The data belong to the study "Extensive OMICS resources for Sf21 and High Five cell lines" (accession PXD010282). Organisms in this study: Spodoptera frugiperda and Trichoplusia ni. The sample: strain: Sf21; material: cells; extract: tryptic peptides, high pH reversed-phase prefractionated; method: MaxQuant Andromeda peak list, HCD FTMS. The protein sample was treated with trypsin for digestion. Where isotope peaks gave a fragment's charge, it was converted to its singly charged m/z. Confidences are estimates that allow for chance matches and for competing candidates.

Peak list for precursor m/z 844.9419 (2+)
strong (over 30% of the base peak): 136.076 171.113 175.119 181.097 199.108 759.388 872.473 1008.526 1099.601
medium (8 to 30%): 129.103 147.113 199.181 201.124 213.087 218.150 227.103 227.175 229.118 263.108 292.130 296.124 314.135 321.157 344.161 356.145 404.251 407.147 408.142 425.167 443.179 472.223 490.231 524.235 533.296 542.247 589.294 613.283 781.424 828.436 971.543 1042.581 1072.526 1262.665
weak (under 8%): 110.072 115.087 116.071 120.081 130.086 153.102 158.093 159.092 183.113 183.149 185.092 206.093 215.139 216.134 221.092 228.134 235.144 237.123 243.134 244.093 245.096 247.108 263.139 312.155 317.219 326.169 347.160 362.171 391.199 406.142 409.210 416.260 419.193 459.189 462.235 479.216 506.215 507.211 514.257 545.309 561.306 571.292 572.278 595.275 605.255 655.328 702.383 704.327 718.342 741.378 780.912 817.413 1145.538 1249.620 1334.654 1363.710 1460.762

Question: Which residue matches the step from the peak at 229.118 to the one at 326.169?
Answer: With a residue mass of 97.053, proline (P) matches the gap of 97.051.

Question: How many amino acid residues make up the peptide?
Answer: Number of residues: 16.

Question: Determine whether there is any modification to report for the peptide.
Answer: No modifications to list.

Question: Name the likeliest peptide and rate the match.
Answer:
- IDPTYGAVLPEESVAK: 0.99

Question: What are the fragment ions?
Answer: 147.113 = y1 +K, 218.150 = y2 +A, 317.219 = y3 +V, 404.251 = y4 +S, 533.296 = y5 +E, 759.388 = y7 +PE, 872.473 = y8 +L, 971.543 = y9 +V, 1042.581 = y10 +A, 1099.601 = y11 +G, 1262.665 = y12 +Y, 1363.710 = y13 +T, 1460.762 = y14 +P, 229.118 = b2 +ID, 326.169 = b3 +P, 718.342 = b7, 817.413 = b8 +V, 129.103 = y1-H2O, 130.086 = y1-NH3, 741.378 = y7-H2O, 409.210 = b4-H2O, 572.278 = b5-H2O, 201.124 = a2, 228.134 = int. GAV, 292.130 = int. YGA, 296.124 = int. DPT-H2O, 314.135 = int. DPT, 344.161 = int. PTY-H2O, 356.145 = int. PEE, 362.171 = int. PTY, 391.199 = int. YGAV, 419.193 = int. PTYG, 443.179 = int. PEES, 490.231 = int. PTYGA, 542.247 = int. PEESV, 589.294 = int. PTYGAV, 613.283 = int. PEESVA, 136.076 = Imm-Y

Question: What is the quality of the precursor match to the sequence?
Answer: The theoretical value, m/z 844.9407, yields a relative error of +1.4 ppm.